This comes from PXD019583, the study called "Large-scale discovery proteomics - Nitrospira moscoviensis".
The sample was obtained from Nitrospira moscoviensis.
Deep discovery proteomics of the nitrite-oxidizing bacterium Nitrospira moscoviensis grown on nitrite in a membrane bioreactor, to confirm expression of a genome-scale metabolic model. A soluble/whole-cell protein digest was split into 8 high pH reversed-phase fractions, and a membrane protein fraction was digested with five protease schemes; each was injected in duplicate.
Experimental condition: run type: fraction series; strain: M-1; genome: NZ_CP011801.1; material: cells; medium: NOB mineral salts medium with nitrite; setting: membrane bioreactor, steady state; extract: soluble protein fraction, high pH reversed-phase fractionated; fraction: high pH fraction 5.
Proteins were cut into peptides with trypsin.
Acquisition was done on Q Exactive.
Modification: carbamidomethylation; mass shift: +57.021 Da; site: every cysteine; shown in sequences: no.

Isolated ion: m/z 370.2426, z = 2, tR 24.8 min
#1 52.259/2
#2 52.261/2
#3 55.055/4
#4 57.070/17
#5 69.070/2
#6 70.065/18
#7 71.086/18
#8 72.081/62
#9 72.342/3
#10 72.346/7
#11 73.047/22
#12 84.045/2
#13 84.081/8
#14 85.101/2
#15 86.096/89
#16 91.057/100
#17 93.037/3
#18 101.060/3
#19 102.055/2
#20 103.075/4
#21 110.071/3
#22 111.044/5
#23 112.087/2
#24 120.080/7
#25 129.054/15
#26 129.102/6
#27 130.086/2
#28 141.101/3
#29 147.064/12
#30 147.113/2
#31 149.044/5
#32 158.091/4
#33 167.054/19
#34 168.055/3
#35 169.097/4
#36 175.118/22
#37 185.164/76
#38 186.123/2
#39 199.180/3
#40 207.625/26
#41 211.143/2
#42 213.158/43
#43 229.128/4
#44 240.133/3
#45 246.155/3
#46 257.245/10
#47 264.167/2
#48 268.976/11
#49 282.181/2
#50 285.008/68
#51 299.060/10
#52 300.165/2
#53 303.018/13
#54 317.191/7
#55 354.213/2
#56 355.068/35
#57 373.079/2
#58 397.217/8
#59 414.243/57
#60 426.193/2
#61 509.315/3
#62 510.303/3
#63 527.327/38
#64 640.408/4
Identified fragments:
175.12  y1
246.16  y2
317.19  y3
414.24  y4
207.63  y4²⁺
527.33  y5
264.17  y5²⁺
640.41  y6
213.16  b2
158.09  y1-NH3
229.13  y2-NH3
300.17  y3-NH3
397.22  y4-NH3
510.30  y5-NH3
185.16  a2
141.10  int. PA-CO
169.10  int. PA
211.14  int. LP
240.13  int. PAA
282.18  int. LPA
70.07  imm. P
72.08  imm. V
86.10  imm. L/I
112.09  imm. R-NH3
Best candidate: VILPAAR (confidence 99%)
Modifications: none | Calculated mass: 738.4752 Da | Precursor error: -6.2 ppm | Intensity explained: 52% | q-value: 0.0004 | Protein's organism: Nitrospira moscoviensis | Order taken from the database: none